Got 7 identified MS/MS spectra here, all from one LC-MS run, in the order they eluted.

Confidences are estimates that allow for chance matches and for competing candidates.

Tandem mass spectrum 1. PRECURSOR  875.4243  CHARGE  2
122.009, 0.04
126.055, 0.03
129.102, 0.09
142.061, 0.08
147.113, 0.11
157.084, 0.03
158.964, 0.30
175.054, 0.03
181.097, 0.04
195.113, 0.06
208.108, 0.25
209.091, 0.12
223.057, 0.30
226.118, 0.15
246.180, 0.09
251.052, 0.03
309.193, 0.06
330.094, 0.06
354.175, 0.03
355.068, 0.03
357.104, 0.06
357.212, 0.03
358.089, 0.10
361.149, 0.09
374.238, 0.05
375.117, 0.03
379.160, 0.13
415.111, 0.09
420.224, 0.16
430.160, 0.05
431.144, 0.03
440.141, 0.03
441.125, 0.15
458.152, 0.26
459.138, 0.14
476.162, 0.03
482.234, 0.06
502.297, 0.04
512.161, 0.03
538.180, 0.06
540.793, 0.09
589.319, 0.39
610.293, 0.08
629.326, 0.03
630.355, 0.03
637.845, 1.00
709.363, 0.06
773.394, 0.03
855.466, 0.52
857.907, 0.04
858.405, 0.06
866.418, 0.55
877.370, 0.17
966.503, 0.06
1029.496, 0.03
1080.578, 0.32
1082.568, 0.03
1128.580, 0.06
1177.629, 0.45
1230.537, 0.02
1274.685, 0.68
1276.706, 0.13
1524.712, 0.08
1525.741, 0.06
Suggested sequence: QPC[+45.9877]TPPPQPQQQQVK, probability 0.90
Peak annotations:
129.102,y1-H2O
147.113,y1
195.113,internal PP
208.108,b2-H2O
209.091,b2-NH3
223.057,internal C[+45.9877]T-CO
226.118,b2
246.180,y2
251.052,internal C[+45.9877]T
354.175,internal QPQ
357.104,b3-H2O
357.212,y3-NH3
358.089,b3-NH3
374.238,y3
375.117,b3
420.224,internal PPPQ
458.152,b4-H2O
459.138,b4-NH3
476.162,b4
482.234,internal QPQQ
502.297,y4
540.793,y9++
589.319,y10++
610.293,internal PQQQQ
629.326,y11-NH3++
630.355,y5
637.845,y11++
709.363,internal PQQQQV
855.466,y7
866.418,precursor-H2O++
877.370,b8-H2O
966.503,y8-NH3
1080.578,y9
1177.629,y10
1230.537,b11-H2O
1274.685,y11

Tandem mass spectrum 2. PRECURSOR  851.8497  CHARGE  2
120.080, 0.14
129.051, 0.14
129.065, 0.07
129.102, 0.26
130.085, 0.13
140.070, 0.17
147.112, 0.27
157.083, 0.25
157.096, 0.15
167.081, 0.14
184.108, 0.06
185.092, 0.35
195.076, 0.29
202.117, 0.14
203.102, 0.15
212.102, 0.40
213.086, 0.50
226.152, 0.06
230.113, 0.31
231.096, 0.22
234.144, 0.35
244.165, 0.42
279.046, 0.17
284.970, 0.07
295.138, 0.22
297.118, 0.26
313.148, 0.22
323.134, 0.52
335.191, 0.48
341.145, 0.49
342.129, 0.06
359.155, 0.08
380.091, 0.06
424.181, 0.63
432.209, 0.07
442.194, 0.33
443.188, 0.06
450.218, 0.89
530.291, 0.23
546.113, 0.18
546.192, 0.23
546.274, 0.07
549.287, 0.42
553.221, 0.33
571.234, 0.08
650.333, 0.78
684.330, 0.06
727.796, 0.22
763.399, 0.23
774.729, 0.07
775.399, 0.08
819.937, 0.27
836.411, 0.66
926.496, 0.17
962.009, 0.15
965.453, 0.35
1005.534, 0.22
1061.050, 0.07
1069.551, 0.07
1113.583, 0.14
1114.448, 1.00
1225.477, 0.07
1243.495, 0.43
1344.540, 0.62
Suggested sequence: ETQTEC[+45.9877]EWTVDTSK, probability 0.90
Peak annotations:
129.102,y1-H2O
130.085,y1-NH3
147.112,y1
202.117,internal TQ-CO
203.102,a2
212.102,internal TQ-H2O
213.086,b2-H2O
230.113,internal TQ
231.096,b2
234.144,y2
279.046,internal EC[+45.9877]
335.191,y3
341.145,b3-H2O
342.129,b3-NH3
359.155,b3
380.091,internal TEC[+45.9877]
432.209,y4-H2O
442.194,b4-H2O
450.218,y4
549.287,y5
571.234,b5-H2O
650.333,y6
727.796,y12-H2O++
836.411,y7
965.453,y8
1114.448,y9
1225.477,y10-H2O
1243.495,y10
1344.540,y11

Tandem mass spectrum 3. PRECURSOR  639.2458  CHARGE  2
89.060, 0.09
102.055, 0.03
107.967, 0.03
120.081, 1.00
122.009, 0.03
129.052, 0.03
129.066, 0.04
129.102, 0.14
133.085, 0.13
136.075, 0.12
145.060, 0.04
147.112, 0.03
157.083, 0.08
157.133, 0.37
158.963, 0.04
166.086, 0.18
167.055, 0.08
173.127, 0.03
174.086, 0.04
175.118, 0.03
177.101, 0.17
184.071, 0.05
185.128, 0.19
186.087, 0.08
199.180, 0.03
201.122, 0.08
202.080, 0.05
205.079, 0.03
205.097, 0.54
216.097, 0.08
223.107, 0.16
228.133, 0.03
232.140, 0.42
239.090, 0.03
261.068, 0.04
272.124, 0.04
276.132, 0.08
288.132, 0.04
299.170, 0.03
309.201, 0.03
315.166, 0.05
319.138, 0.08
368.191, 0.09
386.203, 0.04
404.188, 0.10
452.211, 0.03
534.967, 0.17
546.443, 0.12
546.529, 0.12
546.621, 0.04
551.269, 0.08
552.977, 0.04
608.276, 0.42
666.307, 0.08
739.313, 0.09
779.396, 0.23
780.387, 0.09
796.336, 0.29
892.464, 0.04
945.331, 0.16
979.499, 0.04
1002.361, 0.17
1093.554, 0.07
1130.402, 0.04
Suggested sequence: FGAGC[+45.9877]GMGFGDGR, probability 0.90
Peak annotations:
120.081,immonium F
129.066,internal GA
175.118,y1
177.101,a2
186.087,internal GAG
205.097,b2
232.140,y2
276.132,b3
404.188,y4
608.276,y6
739.313,y7
796.336,y8
945.331,y9
1002.361,y10
1130.402,y12

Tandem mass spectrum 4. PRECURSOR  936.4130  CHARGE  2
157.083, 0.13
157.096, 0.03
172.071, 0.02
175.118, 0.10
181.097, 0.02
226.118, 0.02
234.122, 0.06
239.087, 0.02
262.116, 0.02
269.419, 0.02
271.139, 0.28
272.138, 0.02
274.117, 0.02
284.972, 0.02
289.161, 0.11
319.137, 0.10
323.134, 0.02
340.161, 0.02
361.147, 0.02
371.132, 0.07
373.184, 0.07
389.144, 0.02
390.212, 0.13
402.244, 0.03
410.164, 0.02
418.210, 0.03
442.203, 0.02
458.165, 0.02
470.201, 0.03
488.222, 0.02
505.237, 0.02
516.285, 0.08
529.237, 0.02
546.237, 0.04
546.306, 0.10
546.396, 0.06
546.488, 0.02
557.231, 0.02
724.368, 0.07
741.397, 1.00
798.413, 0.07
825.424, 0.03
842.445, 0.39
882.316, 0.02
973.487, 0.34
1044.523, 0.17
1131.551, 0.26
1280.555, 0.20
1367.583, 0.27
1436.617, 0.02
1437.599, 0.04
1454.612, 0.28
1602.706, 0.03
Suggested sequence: VGNFSSC[+45.9877]SAMTPQNLNR, probability 0.90
Peak annotations:
157.096,b2
172.071,internal GN
175.118,y1
226.118,internal PQ
234.122,internal NF-CO
262.116,internal NF
271.139,b3
272.138,y2-NH3
289.161,y2
319.137,internal GNF
340.161,internal PQN
390.212,a4
402.244,y3
418.210,b4
505.237,b5
516.285,y4
724.368,y6-NH3
741.397,y6
825.424,y7-NH3
842.445,y7
882.316,b9-NH3
973.487,y8
1044.523,y9
1131.551,y10
1280.555,y11
1367.583,y12
1436.617,y13-H2O
1437.599,y13-NH3
1454.612,y13

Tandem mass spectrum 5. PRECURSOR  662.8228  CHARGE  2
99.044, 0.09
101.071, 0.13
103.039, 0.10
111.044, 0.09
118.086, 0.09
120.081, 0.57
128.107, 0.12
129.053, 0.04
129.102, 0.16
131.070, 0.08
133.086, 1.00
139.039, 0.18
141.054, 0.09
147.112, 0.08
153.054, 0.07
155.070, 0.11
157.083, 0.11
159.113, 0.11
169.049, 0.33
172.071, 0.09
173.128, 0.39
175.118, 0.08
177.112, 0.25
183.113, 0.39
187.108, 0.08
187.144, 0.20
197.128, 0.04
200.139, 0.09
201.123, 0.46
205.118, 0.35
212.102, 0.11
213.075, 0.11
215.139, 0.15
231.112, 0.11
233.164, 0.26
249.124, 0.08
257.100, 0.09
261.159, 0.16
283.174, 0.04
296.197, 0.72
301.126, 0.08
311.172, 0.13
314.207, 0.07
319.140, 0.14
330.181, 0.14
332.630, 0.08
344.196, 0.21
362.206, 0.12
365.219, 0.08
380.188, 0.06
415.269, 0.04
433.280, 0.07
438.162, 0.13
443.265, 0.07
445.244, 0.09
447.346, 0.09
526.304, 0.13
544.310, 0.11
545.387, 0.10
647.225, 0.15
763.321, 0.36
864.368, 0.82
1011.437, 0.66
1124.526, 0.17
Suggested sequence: VTIFTVPENC[+45.9877]R, probability 0.90
Peak annotations:
120.081,immonium F
173.128,a2
175.118,y1
183.113,b2-H2O
187.144,internal TI-CO
197.128,internal VP
201.123,b2
215.139,internal TI
231.112,internal FT-H2O
233.164,internal IF-CO
249.124,internal FT
261.159,internal IF
296.197,b3-H2O
314.207,b3
332.630,y5++
344.196,internal TIF-H2O
362.206,internal TIF
438.162,y3
443.265,b4-H2O
445.244,internal FTVP
544.310,b5-H2O
647.225,y5-NH3
763.321,y6
864.368,y7
1011.437,y8
1124.526,y9

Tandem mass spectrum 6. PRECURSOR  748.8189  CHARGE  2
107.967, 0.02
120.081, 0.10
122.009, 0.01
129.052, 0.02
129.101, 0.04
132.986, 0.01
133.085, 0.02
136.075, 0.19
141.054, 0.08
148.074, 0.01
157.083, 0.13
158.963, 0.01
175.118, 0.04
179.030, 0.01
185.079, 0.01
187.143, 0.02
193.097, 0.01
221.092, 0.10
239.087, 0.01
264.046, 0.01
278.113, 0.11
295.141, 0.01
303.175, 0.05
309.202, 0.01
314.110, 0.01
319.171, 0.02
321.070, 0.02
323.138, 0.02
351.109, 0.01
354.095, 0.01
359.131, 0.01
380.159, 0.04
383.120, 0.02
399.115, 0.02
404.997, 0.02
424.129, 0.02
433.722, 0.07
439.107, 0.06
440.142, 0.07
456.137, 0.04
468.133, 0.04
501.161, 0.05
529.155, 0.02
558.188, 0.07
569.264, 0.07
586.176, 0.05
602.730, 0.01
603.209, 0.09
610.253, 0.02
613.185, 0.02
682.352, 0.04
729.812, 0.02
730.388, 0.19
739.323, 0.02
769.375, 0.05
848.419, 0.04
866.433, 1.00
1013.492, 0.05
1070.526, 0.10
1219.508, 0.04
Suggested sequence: YGGC[+45.9877]GFPSLSYGSR, probability 0.90
Peak annotations:
120.081,immonium F
136.075,immonium Y
175.118,y1
193.097,a2
221.092,b2
264.046,internal GGC[+45.9877]
278.113,b3
319.171,y3
321.070,internal GGC[+45.9877]G
354.095,internal C[+45.9877]GF
433.722,y8++
569.264,y5
610.253,y11++
613.185,b6-H2O
682.352,y6
769.375,y7
848.419,y8-H2O
866.433,y8
1013.492,y9
1070.526,y10
1219.508,y11

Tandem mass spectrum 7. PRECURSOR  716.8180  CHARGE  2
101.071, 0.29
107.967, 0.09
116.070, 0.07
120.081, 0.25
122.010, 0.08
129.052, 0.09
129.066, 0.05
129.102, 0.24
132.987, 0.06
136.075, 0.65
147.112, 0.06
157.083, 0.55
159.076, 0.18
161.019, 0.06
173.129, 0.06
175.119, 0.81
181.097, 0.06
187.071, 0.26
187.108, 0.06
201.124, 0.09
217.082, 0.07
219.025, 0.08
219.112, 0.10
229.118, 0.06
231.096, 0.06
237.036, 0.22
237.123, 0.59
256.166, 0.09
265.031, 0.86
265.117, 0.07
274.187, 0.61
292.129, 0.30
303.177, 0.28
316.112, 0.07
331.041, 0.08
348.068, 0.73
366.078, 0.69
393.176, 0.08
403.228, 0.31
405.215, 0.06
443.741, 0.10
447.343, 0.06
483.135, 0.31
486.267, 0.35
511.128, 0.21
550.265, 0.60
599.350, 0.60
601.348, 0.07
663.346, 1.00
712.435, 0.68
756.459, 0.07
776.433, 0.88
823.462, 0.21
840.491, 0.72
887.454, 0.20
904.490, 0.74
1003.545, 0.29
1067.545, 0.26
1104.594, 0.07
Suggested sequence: C[+45.9877]DTYQLIM[+15.9949]EVR, probability 0.90
Peak annotations:
101.071,immonium Q
122.010,a1
136.075,immonium Y
175.119,y1
201.124,internal EV-CO
217.082,internal DT
229.118,internal EV
237.036,a2
237.123,internal TY-CO
265.031,b2
265.117,internal TY
274.187,y2
292.129,internal YQ
348.068,b3-H2O
366.078,b3
393.176,internal TYQ
403.228,y3
405.215,internal YQL
443.741,y7-H2O++
486.267,y4-CH4SO
511.128,b4-H2O
550.265,y4
599.350,y5-CH4SO
663.346,y5
712.435,y6-CH4SO
776.433,y6
840.491,y7-CH4SO
904.490,y7
1067.545,y8

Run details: Digestion protease: trypsin. Acquisition details: instrument Q Exactive, fragmentation HCD.